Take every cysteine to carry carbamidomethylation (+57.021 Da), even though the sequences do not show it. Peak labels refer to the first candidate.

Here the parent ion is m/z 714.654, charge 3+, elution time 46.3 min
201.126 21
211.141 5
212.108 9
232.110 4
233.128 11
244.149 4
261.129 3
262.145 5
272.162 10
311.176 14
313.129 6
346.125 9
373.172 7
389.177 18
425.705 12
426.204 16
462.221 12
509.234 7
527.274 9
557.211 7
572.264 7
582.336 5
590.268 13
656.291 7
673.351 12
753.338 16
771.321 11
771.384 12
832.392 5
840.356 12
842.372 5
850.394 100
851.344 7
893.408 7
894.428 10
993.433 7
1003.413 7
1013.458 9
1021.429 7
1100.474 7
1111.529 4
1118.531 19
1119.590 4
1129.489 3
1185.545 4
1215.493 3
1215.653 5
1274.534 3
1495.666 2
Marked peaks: 262.145 (y2) | 462.221 (y4) | 590.268 (y5) | 753.338 (y6) | 850.394 (y7) | 425.705 (y7²⁺) | 1013.458 (y8) | 1100.474 (y9) | 1215.493 (y10) | 201.126 (b2) | 272.162 (b3) | 582.336 (b7) | 1129.489 (b12) | 373.172 (y3-H2O) | 572.264 (y5-H2O) | 832.392 (y7-H2O) | 1274.534 (b13-H2O) | 346.125 (int DTE)
Match: SLAPGGVDTEDSYPYQAEDK (confidence 99%)
Modifications: none
Calculated monoisotopic mass: 2140.9437 Da
Share of listed intensity explained: 50%
Bonds covered: 11 of 19
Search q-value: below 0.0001
Residues the ladder does not order: S1-L2, P4-V7, D8-E10, A17-E18, D19-K20

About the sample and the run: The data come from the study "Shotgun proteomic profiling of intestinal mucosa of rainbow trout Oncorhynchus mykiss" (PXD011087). Sample species: Oncorhynchus mykiss. Sample conditions: material: posterior intestinal mucosa; treatment: mock exposure (sterile tryptic soya broth); time: 3 days post exposure; extract: FASP tryptic digest. Proteins were cut into peptides with trypsin. Note that the instrument was TripleTOF 5600.